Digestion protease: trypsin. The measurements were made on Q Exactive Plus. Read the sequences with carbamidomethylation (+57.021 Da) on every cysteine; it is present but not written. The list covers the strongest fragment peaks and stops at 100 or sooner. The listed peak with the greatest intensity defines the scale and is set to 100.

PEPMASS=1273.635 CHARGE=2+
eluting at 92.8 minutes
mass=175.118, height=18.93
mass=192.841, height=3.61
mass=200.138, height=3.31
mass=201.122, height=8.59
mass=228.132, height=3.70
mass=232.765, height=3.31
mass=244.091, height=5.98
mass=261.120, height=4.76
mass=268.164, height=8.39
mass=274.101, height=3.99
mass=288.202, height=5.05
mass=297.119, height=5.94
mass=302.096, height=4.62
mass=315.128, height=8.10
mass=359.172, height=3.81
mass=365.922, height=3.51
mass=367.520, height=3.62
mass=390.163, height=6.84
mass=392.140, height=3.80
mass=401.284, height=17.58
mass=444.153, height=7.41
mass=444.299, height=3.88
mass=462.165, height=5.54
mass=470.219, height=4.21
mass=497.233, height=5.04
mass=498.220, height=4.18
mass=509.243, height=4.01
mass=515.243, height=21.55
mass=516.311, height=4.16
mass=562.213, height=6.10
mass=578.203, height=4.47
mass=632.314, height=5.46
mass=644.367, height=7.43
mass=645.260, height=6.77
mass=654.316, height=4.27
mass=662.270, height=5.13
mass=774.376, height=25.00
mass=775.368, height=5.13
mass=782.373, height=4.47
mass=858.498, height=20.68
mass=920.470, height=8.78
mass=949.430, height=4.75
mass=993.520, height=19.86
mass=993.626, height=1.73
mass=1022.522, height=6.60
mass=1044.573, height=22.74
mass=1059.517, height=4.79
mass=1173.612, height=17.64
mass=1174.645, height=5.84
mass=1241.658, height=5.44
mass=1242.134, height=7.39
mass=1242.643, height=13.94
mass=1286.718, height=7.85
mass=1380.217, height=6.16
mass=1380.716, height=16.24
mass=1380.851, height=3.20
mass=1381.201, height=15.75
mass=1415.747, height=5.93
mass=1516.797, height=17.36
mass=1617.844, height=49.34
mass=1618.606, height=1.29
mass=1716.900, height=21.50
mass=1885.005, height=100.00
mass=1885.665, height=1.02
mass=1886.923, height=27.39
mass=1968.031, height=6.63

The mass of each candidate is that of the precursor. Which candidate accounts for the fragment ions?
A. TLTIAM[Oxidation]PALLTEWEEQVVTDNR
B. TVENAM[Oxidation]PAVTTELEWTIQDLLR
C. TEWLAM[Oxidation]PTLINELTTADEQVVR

B. b and y ions matched in the spectrum: 2 for A, 17 for B and 2 for C.

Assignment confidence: 90%
Labelled peaks:
175.118	y1
201.122	b2
244.091	internal EN
268.164	internal PAV
288.202	y2
297.119	internal ENA-H2O
315.128	internal ENA
401.284	y3
462.165	internal ENAM[Oxidation]
497.233	b5-H2O
498.220	b5-NH3
515.243	b5
516.311	y4
644.367	y5
645.260	b6-NH3
662.270	b6
858.498	y7
1044.573	y8
1173.612	y9
1286.718	y10
1415.747	y11
1516.797	y12
1617.844	y13
1716.900	y14
1885.005	y16
1968.031	y17-CH4SO